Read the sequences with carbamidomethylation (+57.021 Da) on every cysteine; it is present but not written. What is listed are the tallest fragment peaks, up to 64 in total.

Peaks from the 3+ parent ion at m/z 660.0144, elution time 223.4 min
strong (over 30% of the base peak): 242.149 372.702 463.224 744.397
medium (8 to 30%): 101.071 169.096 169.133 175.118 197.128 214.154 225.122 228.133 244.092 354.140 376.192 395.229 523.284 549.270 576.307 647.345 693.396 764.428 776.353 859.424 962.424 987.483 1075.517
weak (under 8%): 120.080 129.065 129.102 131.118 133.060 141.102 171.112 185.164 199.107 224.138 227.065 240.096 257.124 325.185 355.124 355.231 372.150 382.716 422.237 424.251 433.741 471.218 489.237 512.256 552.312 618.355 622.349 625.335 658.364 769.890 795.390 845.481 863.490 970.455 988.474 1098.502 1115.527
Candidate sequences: {"QLPTPVGAVQQDPALSSNR": "secure, 99%"}
Formula: C84H140N26O29
Monoisotopic mass: 1977.0280 Da
Mass error: -3.3 ppm
Matched intensity: 79%
Backbone bonds with an ion: 13 of 18
Source protein: Casein kinase I isoform gamma-3 (CSNK1G3, Q9Y6M4)
Residues: 329-347
Organism: Homo sapiens
Order not fixed by the main ion series: Q1-L2, P3-T4, P5-G7, S17-N18
Assignments: a1 at 101.071, int(GA) at 129.065, int(PA-CO) at 141.102, int(PA) at 169.096, int(PV-CO) at 169.133, int(AV) at 171.112, y1 at 175.118, int(PV) at 197.128, int(PT) at 199.107, a2 at 214.154, b2-H2O at 224.138, b2-NH3 at 225.122, int(VQ) at 228.133, b2 at 242.149, int(QD) at 244.092, int(QQ) at 257.124, int(PVGA) at 325.185, int(QQD) at 372.150, y7++ at 372.702, y3 at 376.192, int(PTPV) at 395.229, b4-H2O at 422.237, int(PVGAV) at 424.251, y4 at 463.224, int(VQQD) at 471.218, int(PTPVGA) at 523.284, y10-H2O++ at 549.270, int(PVGAVQ) at 552.312, y5 at 576.307, b6-H2O at 618.355, y6 at 647.345, b7 at 693.396, y7 at 744.397, b8 at 764.428, y15++ at 769.890, b9-H2O at 845.481, y8 at 859.424, b9 at 863.490, y9-NH3 at 970.455, y9 at 987.483

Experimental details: The origin of the sample is Homo sapiens. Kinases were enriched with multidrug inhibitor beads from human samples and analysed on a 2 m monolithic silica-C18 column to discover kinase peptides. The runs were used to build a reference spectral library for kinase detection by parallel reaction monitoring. The sample: extract: multidrug inhibitor bead kinase enrichment; method: 2 m monolithic silica-C18 column, Q Exactive. The peptides result from digestion with trypsin. Peptides were fragmented with HCD.